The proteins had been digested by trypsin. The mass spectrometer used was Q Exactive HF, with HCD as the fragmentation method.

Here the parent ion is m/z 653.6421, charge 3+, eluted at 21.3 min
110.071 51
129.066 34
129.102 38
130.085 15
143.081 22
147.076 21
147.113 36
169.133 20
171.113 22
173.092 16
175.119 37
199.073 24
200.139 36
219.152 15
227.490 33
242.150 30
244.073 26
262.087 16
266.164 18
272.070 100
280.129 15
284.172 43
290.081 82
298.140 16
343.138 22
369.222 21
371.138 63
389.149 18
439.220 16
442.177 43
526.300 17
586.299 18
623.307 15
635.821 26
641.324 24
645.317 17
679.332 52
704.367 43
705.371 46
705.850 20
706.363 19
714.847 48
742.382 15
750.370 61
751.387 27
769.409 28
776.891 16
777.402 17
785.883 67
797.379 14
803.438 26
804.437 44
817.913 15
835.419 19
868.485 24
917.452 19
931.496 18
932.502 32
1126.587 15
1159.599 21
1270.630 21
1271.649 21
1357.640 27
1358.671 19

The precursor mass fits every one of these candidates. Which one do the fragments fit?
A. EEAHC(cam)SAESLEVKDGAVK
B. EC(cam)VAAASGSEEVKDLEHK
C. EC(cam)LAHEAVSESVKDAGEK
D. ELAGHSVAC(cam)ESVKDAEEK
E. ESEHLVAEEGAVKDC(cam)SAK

B = EC(cam)VAAASGSEEVKDLEHK. Matched b and y fragment ions: 1 for A, 17 for B, 3 for C, 2 for D and 1 for E.

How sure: 0.99
Interpreted peaks: 110.07 (immonium H); 129.10 (y1-H2O); 130.09 (y1-NH3); 143.08 (AA internal); 147.11 (y1); 171.11 (VA internal); 242.15 (VAA internal); 262.09 (a2); 272.07 (b2-H2O); 284.17 (y2); 290.08 (b2); 371.14 (b3-H2O); 389.15 (b3); 442.18 (b4-H2O); 526.30 (y4); 623.31 (y5-H2O); 635.82 (y11 2+); 641.32 (y5); 679.33 (y12 2+); 705.85 (y13-H2O 2+); 714.85 (y13 2+); 750.37 (y14 2+); 769.41 (y6); 776.89 (y15-H2O 2+); 785.88 (y15 2+); 835.42 (y16 2+); 868.49 (y7); 1126.59 (y9); 1270.63 (y11); 1357.64 (y12)